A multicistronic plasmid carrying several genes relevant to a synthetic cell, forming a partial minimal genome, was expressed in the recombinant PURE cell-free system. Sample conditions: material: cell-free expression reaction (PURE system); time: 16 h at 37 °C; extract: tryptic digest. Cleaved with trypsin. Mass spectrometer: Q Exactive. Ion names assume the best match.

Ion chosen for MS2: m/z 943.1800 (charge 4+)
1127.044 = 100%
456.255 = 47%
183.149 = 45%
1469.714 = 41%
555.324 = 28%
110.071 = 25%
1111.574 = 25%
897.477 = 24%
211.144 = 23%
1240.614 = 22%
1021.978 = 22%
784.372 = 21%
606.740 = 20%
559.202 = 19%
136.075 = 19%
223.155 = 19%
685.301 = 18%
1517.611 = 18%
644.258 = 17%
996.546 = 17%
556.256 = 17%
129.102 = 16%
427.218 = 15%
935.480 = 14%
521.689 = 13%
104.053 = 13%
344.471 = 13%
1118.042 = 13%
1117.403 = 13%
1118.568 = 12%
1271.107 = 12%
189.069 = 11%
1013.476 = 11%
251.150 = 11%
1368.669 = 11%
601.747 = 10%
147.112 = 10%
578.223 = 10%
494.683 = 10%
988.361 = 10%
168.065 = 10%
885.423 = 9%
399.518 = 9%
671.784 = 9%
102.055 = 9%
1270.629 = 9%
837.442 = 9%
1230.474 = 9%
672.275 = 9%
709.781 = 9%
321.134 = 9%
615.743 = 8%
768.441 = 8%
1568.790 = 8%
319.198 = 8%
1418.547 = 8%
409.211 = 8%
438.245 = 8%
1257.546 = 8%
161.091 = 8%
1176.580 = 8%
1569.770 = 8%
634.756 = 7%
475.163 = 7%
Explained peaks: 102.055: imm(E); 104.053: imm(M); 110.071: imm(H); 129.102: y1-H2O; 147.112: y1; 183.149: int(PI-CO); 189.069: int(GM); 211.144: int(PI); 223.155: a2; 251.150: b2; 319.198: y3; 427.218: int(PISE); 438.245: y4-H2O; 456.255: y4; 475.163: int(SEEE); 494.683: b6(2+); 555.324: y5; 559.202: b7(2+); 606.740: b8-H2O(2+); 615.743: b8(2+); 644.258: b9(2+); 685.301: int(PISEEE); 709.781: b10(2+); 768.441: y7; 897.477: y8; 988.361: b6; 996.546: y9; 1021.978: y18(2+); 1111.574: y10; 1117.403: b7; 1118.042: y20-H2O(2+); 1127.044: y20(2+); 1176.580: y21(2+); 1230.474: b8; 1240.614: y11; 1368.669: y12; 1418.547: b10; 1469.714: y13; 1517.611: b11; 1568.790: y14
Best hit: HISC(+305.07)QNEIGMVPISEEEVTQEDVENVVHTAK (prob. 85%); alternatively other (prob. 15%)
PTMs: glutathionylation on C4
Molecular formula: C155H249N43O60S3
Monoisotopic mass: 3768.6917 Da
Mass error: -0.2 ppm
Matched intensity: 74%
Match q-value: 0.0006